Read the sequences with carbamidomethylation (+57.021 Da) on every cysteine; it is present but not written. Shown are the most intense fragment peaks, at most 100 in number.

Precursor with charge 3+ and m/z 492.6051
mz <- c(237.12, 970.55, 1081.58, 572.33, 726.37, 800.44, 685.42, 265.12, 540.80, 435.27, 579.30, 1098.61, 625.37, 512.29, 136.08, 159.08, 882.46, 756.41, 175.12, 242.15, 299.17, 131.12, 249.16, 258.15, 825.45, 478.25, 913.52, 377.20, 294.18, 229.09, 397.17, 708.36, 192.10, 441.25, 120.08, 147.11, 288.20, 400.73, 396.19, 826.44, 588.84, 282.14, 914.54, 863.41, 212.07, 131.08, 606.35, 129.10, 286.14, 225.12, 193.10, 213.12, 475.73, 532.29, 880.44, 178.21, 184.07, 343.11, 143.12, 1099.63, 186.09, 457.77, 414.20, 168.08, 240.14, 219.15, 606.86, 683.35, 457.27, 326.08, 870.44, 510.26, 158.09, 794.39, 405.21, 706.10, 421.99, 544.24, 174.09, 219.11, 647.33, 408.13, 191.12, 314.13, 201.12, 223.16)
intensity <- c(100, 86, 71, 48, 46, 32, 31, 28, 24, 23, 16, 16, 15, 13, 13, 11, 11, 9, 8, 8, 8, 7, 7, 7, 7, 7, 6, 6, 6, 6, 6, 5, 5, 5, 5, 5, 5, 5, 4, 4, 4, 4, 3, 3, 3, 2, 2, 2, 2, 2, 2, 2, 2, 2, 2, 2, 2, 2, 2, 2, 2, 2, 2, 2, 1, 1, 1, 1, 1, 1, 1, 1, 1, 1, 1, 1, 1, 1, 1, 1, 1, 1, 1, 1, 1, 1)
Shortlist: {"TYIQGLDIHFIR": 0.99}
Chemical formula: C69H106N18O18
Precursor mass error: +0.2 ppm
Matched intensity: 64%
Fragment matches: 120.08 imm(F) | 136.08 imm(Y) | 158.09 y1-NH3 | 175.12 y1 | 186.09 internal QG | 237.12 a2 | 242.15 internal IQ | 265.12 b2 | 286.14 internal GLD | 288.20 y2 | 299.17 internal IQG | 400.73 y6 2+ | 414.20 internal QGLD | 435.27 y3 | 457.27 y7 2+ | 540.80 y9-H2O 2+ | 572.33 y4 | 606.35 y10 2+ | 685.42 y5 | 800.44 y6 | 970.55 y8 | 1081.58 y9-NH3 | 1098.61 y9

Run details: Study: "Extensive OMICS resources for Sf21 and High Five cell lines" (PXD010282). The study covers Spodoptera frugiperda and Trichoplusia ni. Sample details: strain: High Five; material: cells; extract: tryptic peptides, high pH reversed-phase prefractionated; method: MaxQuant Andromeda peak list, HCD FTMS. For digestion, trypsin was used. Charge deconvolution was applied to those fragments whose charge was readable.